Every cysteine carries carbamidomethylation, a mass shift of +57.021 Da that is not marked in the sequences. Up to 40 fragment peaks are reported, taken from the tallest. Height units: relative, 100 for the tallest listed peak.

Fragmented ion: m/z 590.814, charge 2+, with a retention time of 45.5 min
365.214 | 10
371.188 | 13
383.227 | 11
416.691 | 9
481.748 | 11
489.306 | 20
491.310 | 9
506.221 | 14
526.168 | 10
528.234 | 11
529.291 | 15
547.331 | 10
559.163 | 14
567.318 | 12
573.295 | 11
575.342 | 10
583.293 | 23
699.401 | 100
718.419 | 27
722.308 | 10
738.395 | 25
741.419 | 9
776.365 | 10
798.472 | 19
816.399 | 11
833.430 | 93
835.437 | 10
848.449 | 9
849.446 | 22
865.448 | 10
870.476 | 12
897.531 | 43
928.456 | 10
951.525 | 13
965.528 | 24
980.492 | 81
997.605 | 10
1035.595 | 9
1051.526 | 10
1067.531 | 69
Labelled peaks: 489.306 y5, 718.419 y7 +QT, 833.430 y8 +D, 980.492 y9 +F, 1067.531 y10 +S, 816.399 y8-NH3, 481.748 y9-H2O(2+)
Proposed sequence: LSFDQTASLAK - 99%
Modifications: none | Chemical formula: C52H85N13O18 | Monoisotopic mass: 1179.6136 Da
Probable co-eluting peptide: SPVVVPAGVEVK/2 at m/z 590.85, with 383.227 b4, 699.401 y7, 798.472 y8, 897.531 y9

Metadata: The proteins were cleaved with trypsin. The mass spectrometer used for acquisition was timsTOF Pro.